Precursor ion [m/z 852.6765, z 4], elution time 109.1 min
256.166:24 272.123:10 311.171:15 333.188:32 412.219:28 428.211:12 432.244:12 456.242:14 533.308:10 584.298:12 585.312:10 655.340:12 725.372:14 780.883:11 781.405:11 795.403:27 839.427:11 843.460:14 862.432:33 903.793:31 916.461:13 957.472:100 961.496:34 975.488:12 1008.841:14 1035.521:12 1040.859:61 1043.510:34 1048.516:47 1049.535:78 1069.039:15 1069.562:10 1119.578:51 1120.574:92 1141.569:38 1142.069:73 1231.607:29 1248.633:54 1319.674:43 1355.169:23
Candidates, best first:
1. SAEPVNTPSDKPVTAPVARPPAGEEDFDSLWK, probability 0.90
Monoisotopic mass: 3406.6681 Da | Error: +2.6 ppm | Explained intensity: 50% | Bond coverage: 10 of 31 | Protein's organism: Pseudomonas aeruginosa | Order taken from the database: S1-E3, P4-V5, N6-T7, P8-K11, P12-V13, T14-A15, P16-G23, E24-D26, F27-D28, S29-L30, W31-K32
Explained peaks:
256.166 24 n/a
272.123 10 n/a
311.171 15 int PVN
333.188 32 y2
412.219 28 int PVNT
428.211 12 int PSDK
432.244 12 n/a
456.242 14 n/a
533.308 10 y4
584.298 12 n/a
585.312 10 n/a
655.340 12 n/a
725.372 14 n/a
780.883 11 n/a
781.405 11 n/a
795.403 27 y6
839.427 11 n/a
843.460 14 n/a
862.432 33 n/a
903.793 31 y25+++
916.461 13 n/a
957.472 100 y17++
961.496 34 n/a
975.488 12 y27+++
1008.841 14 n/a
1035.521 12 n/a
1040.859 61 y29+++
1043.510 34 y19++
1048.516 47 n/a
1049.535 78 n/a
1069.039 15 n/a
1069.562 10 n/a
1119.578 51 n/a
1120.574 92 b23++
1141.569 38 y21++
1142.069 73 y21++ iso1
1231.607 29 n/a
1248.633 54 n/a
1319.674 43 n/a
1355.169 23 y25++

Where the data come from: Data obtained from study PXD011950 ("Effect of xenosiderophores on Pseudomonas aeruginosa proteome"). Sample from Pseudomonas aeruginosa PAO1. The study asks how Pseudomonas aeruginosa changes its proteome when it senses siderophores made by other microbes (xenosiderophores). PAO1 was grown under iron starvation with or without different xenosiderophores, and cell lysates were analysed by shotgun proteomics in biological triplicates. The sample: strain: PAO1; material: cell lysate; medium: iron-starvation medium. Digestion of the proteins employed trypsin. Instrument | Q Exactive.